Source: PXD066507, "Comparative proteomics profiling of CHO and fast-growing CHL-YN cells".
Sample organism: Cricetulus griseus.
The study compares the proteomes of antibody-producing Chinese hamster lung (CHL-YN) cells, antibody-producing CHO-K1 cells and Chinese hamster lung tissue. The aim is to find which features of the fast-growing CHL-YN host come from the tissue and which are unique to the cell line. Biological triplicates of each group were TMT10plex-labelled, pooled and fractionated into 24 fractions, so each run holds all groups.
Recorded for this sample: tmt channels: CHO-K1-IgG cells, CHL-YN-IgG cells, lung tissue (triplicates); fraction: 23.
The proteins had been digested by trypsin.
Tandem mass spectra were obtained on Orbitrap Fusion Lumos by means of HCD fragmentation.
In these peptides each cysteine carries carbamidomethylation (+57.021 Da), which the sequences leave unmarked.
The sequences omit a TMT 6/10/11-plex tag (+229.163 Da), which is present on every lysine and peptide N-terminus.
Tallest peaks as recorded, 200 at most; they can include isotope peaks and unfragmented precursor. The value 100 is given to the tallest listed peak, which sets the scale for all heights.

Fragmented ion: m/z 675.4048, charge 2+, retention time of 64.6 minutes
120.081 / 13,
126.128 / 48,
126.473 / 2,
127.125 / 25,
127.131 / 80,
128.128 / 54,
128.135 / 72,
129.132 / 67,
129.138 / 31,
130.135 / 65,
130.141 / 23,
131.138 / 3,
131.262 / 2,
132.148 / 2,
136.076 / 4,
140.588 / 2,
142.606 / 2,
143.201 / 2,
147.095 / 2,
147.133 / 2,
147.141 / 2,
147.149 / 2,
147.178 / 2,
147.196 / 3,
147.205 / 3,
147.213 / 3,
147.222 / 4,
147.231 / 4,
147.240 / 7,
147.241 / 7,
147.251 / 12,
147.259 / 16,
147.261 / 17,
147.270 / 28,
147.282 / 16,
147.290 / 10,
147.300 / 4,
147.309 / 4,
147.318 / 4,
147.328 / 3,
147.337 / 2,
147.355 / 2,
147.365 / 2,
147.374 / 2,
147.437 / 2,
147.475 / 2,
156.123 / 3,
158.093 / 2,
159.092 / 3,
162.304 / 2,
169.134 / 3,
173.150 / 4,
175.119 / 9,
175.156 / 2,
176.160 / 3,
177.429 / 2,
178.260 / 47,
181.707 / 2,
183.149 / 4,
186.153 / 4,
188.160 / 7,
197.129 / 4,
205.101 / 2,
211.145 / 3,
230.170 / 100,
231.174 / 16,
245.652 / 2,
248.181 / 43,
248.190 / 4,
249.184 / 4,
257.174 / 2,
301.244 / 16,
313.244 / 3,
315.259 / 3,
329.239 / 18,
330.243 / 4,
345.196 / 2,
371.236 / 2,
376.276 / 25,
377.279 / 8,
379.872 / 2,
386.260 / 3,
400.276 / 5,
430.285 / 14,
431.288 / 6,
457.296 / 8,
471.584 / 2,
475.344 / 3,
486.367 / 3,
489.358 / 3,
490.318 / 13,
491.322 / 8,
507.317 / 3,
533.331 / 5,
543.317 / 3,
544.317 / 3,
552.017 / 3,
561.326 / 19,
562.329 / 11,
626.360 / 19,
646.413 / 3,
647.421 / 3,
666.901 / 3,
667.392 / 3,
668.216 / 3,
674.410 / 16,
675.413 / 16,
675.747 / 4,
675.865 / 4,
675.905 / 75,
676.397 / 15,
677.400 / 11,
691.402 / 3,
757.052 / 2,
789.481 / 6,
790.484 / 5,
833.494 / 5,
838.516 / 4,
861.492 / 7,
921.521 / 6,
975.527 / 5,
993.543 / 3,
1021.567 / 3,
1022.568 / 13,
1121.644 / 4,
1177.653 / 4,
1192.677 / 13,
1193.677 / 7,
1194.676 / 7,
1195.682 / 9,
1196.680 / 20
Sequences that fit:
  VTMLWNK (prob. 85%)
  something else (prob. 15%)
Elemental formula: C57[13C]8H106N12[15N]2O14S
Monoisotopic mass: 1348.7943 Da
Bond coverage: 5 of 6
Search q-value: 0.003
Interpreted peaks: 126.128 tag reporter, 127.125 tag reporter, 127.131 tag reporter, 128.128 tag reporter, 128.135 tag reporter, 129.132 tag reporter, 129.138 tag reporter, 130.135 tag reporter, 130.141 tag reporter, 131.138 tag reporter, 159.092 imm. W, 230.170 cleaved tag, 231.174 cleaved tag isotope, 301.244 a1, 329.239 b1, 330.243 b1 isotope, 376.276 y1, 377.279 y1 isotope, 430.285 b2, 431.288 b2 isotope, 490.318 y2, 491.322 y2 isotope, 533.331 a3, 543.317 b3-H2O, 561.326 b3, 562.329 b3 isotope, 789.481 y4, 790.484 y4 isotope, 1021.567 y6